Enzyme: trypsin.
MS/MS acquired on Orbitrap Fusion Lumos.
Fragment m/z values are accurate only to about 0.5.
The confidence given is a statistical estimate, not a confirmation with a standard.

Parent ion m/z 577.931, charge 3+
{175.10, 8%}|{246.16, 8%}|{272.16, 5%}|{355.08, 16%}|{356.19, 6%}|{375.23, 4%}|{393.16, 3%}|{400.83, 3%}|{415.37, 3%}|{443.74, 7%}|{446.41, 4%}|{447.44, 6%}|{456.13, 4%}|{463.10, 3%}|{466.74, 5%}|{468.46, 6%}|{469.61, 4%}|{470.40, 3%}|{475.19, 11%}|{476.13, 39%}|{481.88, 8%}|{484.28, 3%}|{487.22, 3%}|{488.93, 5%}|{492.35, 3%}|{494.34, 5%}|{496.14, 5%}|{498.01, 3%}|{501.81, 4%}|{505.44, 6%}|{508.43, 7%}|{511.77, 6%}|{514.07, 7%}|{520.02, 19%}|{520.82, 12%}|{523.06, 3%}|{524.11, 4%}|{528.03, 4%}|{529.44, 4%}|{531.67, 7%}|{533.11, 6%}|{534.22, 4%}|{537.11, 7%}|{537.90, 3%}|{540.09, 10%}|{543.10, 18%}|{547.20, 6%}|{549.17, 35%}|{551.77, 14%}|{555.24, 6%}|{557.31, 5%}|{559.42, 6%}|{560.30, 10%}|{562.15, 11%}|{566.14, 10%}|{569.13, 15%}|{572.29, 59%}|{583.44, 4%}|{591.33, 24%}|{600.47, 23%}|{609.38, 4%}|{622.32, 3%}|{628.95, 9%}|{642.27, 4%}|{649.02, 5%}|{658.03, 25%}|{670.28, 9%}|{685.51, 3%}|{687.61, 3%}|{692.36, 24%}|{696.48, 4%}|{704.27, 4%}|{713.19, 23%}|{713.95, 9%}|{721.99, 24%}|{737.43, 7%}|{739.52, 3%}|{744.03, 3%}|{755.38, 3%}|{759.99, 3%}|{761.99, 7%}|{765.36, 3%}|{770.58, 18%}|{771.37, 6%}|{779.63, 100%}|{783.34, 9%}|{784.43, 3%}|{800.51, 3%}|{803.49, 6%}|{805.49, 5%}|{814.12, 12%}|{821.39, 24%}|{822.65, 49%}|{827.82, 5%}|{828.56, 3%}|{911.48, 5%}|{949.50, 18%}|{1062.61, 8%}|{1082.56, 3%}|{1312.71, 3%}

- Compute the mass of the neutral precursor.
  1730.771 Da, which is the difference m/z − 1.00728 multiplied by 3.

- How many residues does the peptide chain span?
  Its length is 15 residues.

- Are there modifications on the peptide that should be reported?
  Negative.

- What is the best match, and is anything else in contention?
  SSDQDHLKETDTEAR
Est. probability: 99%

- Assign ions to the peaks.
  175.10	b2 or y1
246.16	y2
272.16	b3-H2O
355.08	y9³⁺
375.23	y3
475.19	y8²⁺
476.13	y4
520.02	y13³⁺ or b14³⁺
549.17	y14³⁺
572.29	precursor-H2O³⁺
591.33	y5
600.47	y10²⁺
628.95	b11²⁺
658.03	y11²⁺
670.28	b6
692.36	y6
721.99	y12²⁺
744.03	b13²⁺
765.36	b7-H2O
770.58	b14-H2O²⁺ or y13-H2O²⁺
779.63	y13²⁺ or b14²⁺
783.34	b7
784.43	b7 13C
814.12	y14-H2O²⁺
821.39	y7
822.65	y14²⁺
911.48	b8
949.50	y8
1062.61	y9

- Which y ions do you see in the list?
  y2, y3, y4, y5, y6, y7, y8, y9, y10, y11, y12 and y14.

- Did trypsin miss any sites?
  1, on the C-terminal side of K8.

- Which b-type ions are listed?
  b6, b7, b8, b11 and b13.

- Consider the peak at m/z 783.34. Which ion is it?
  m/z 783.34 is identified as b7, representing the first 7 residues (SSDQDHL), charge 1+.